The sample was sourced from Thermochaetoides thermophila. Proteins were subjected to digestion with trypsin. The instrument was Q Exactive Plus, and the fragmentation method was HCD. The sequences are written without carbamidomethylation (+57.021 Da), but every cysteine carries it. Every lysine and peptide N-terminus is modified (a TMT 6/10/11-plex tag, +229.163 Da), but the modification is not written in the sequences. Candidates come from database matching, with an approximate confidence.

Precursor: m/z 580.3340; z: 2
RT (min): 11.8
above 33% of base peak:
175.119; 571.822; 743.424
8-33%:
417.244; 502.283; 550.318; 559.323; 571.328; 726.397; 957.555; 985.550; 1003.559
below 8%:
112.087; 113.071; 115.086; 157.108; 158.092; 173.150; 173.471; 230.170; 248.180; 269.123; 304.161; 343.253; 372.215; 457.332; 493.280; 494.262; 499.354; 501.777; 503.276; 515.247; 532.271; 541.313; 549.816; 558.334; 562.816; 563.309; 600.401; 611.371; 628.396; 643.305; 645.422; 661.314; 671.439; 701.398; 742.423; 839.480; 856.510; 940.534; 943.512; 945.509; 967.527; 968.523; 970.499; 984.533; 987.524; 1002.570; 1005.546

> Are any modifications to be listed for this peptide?
No reportable modification.

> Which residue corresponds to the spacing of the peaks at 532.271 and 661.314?
Delta = 129.043; match: glutamate (E) (residue mass 129.043).

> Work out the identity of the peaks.
imm. R-NH3 = 112.087, y1-H2O = 157.108, y1-NH3 = 158.092, y1 = 175.119, tag ion = 230.170, y2 = 304.161, b1 = 343.253, b4^2+ = 372.215, y3 = 417.244, b6^2+ = 493.280, b2 = 499.354, y4-NH3 = 515.247, y4 = 532.271, precursor-H2O^2+ = 571.328, precursor-NH3^2+ = 571.822, a3 = 600.401, b3-NH3 = 611.371, b3 = 628.396, y5-H2O = 643.305, y5 = 661.314, b4-NH3 = 726.397, b4 = 743.424, b5-NH3 = 839.480, b5 = 856.510, a6 = 957.555, b6-NH3 = 968.523, b6 = 985.550

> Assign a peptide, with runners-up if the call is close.
LREDLER
Confidence: secure

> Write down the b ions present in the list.
b1, b2, b3, b4, b5 and b6.

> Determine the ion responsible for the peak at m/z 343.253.
m/z 343.253 corresponds to b1, i.e. the first residue (L), charge 1+.